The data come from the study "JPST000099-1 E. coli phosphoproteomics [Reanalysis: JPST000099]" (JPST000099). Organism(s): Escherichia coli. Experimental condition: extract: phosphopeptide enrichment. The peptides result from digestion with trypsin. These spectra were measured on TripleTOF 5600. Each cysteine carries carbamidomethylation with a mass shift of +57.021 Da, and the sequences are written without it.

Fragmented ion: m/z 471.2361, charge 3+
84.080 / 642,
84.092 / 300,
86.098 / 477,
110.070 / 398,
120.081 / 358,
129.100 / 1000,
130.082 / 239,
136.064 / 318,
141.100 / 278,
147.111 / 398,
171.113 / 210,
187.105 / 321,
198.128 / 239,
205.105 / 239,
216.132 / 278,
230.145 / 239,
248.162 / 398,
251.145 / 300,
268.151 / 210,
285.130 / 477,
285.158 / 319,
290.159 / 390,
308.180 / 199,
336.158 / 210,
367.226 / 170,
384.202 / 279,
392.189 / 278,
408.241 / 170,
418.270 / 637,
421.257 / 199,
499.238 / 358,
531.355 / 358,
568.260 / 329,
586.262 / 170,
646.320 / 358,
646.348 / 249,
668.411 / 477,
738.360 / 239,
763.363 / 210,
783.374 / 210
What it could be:
#1 S[Phospho]KSDVFHLGLTK (prob. 0.80)
#2 SKS[Phospho]DVFHLGLTK (prob. 0.15)
From protein: Uridine phosphorylase (udp, P12758)
Residues: 2-13
Peak identities (best match): 84.080 -> imm(K-NH3) | 86.098 -> imm(L/I) | 110.070 -> imm(H) | 120.081 -> imm(F) | 147.111 -> y1 | 171.113 -> internal-LG | 198.128 -> b2-H3PO4 | 230.145 -> y2-H2O | 248.162 -> y2 | 285.158 -> b3-H3PO4 | 384.202 -> internal-VFH | 392.189 -> b7-H3PO4^2+ | 408.241 -> y7^2+ | 418.270 -> y4 | 421.257 -> internal-HLGL | 531.355 -> y5 | 646.320 -> b6-H3PO4 | 668.411 -> y6 | 783.374 -> b7-H3PO4